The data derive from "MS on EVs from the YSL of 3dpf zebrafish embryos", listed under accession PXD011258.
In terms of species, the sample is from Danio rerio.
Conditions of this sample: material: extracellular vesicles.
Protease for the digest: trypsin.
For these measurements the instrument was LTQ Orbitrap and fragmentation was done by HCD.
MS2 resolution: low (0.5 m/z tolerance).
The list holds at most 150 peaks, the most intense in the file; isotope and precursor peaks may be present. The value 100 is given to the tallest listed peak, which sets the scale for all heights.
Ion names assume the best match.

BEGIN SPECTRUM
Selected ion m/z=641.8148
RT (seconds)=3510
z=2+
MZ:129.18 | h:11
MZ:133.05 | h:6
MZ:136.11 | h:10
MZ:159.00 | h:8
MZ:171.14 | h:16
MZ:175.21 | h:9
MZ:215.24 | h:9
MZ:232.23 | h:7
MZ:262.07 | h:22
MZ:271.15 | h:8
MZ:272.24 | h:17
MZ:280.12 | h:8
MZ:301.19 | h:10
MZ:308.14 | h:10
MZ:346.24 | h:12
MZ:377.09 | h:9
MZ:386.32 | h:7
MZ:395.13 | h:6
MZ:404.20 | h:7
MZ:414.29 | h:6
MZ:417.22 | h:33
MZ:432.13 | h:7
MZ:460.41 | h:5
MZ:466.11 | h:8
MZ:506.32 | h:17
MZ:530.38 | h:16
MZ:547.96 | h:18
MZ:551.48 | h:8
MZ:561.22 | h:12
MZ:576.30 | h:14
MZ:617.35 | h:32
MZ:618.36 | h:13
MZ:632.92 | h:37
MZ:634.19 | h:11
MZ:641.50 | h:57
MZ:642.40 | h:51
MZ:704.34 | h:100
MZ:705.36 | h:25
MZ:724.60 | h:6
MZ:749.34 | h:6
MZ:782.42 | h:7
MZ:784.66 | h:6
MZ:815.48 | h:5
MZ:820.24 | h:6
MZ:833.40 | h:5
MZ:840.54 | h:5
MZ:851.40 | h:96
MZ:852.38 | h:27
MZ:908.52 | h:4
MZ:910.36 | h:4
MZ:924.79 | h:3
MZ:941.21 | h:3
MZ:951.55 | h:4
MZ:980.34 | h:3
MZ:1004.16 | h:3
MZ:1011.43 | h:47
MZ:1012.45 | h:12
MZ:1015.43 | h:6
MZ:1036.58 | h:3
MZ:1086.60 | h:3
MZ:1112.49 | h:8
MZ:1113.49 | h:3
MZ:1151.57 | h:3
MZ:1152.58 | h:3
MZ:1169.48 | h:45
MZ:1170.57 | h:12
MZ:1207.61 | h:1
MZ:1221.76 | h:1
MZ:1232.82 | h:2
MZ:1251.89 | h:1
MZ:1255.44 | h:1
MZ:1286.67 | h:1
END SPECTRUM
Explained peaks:
  175.21 y1
  232.23 y2
  346.24 y3
  417.22 y4
  530.38 y5
  617.35 y6
  704.34 y7
  851.40 y8
  1011.43 y9
  506.32 y9^2+
  1112.49 y10
  1169.48 y11
  171.14 b2
  272.24 b3
  432.13 b4
  833.40 y8-H2O
  547.96 y10-H2O^2+
  1151.57 y11-H2O
  576.30 y11-H2O^2+
  414.29 b4-H2O
  561.22 b5-H2O
  404.20 a4
  632.92 precursor-H2O^2+
  618.36 y6 isotope
  705.36 y7 isotope
  852.38 y8 isotope
  1012.45 y9 isotope
  1113.49 y10 isotope
  1170.57 y11 isotope
Match: IGTC[Carbamidomethyl]FSSLANGR
Certainty: 99%
PTMs: carbamidomethylation on C4 | Chemical formula: C53H87N17O18S | Calculated monoisotopic mass: 1281.6136 Da | Precursor mass error: +1.2 ppm | Matched intensity: 65% | Bond coverage: 11 of 11 | Precursor neutral mass: 1281.615 Da | Residues whose order the peaks leave open: none